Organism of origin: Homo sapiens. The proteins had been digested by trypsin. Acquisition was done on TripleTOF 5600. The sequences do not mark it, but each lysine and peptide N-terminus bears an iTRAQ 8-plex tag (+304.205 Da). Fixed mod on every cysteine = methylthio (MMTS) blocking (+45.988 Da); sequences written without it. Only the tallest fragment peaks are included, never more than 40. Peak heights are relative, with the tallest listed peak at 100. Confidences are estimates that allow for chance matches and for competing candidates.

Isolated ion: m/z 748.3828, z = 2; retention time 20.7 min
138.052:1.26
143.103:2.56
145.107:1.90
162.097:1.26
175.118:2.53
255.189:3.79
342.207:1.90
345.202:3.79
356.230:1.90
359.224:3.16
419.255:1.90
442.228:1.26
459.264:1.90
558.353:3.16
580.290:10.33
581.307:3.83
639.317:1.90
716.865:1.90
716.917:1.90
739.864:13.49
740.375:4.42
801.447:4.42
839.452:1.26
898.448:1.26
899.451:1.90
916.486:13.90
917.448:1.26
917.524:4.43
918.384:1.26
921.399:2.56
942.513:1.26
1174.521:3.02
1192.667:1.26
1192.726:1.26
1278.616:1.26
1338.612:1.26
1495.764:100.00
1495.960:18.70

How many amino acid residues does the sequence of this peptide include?
Its length is 10 residues.

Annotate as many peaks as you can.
[(175.118, "y(1) +R"), (580.290, "y(5)"), (921.399, "y(8) +PED"), (419.255, "b(1) +N"), (801.447, "b(4) +RPE"), (916.486, "b(5) +D"), (899.451, "b(5)-NH3"), (739.864, "prec-NH3++")]

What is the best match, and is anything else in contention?
NRPEDYQGGR
ID confidence: 0.99